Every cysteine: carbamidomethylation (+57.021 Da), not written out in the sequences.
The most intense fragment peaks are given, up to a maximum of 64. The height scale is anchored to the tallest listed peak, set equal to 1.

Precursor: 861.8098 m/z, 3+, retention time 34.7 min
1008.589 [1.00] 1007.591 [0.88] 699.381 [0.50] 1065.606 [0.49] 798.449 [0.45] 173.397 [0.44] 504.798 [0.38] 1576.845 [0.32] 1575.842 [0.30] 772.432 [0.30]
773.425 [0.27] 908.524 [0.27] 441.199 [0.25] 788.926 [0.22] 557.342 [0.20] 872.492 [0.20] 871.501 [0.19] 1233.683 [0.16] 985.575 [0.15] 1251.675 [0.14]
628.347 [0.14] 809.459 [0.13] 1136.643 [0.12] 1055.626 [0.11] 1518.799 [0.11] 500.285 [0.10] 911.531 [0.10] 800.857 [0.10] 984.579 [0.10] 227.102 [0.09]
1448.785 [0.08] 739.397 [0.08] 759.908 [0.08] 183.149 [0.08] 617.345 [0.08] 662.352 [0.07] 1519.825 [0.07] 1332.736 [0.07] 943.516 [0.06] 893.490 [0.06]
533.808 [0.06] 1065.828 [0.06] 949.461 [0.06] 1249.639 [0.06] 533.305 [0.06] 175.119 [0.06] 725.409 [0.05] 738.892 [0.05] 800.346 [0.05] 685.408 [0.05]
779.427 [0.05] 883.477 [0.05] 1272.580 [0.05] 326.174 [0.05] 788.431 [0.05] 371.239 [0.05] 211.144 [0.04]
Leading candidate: VTGTTVHLVVPEVDAGPIVAQEPVR, probability 99%
Monoisotopic mass: 2582.4068 Da
Error: +0.3 ppm
Share of listed intensity explained: 70%
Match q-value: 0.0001
Organism: Ferrimicrobium acidiphilum
Observed mass: 2582.408 Da
Ion assignments: y9 1008.59, b10 1007.59, y6 699.38, y10 1065.61, y7 798.45, y9^2+ 504.80, y15 1576.85, b16 1575.84, b9 908.52, int(PEVD) 441.20, y15^2+ 788.93, b12 1233.68, y12 1251.68, y5 628.35, b8 809.46, y11 1136.64, b15 1518.80, y4 500.29, y8 911.53, int(PE) 227.10, b15^2+ 759.91, int(PI-CO) 183.15, b12^2+ 617.35, b13 1332.74, b18^2+ 893.49, y10^2+ isotope 533.81, y10^2+ 533.31, y1 175.12, b16-H2O^2+ 779.43, int(VPE) 326.17, b16^2+ 788.43, y3 371.24, int(PI) 211.14

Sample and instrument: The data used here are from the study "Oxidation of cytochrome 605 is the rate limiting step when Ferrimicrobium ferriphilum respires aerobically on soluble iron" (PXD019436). This one is from Ferrimicrobium acidiphilum DSM 19497. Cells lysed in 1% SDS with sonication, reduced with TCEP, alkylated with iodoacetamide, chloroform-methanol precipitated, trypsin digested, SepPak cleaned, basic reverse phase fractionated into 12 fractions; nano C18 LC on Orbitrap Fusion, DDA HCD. Sample details: run type: fraction series; strain: DSM 19497; material: cells; fraction: basic reverse phase fraction 11. Digestion protease: trypsin. Spectra were acquired by HCD fragmentation; the instrument was Orbitrap Fusion.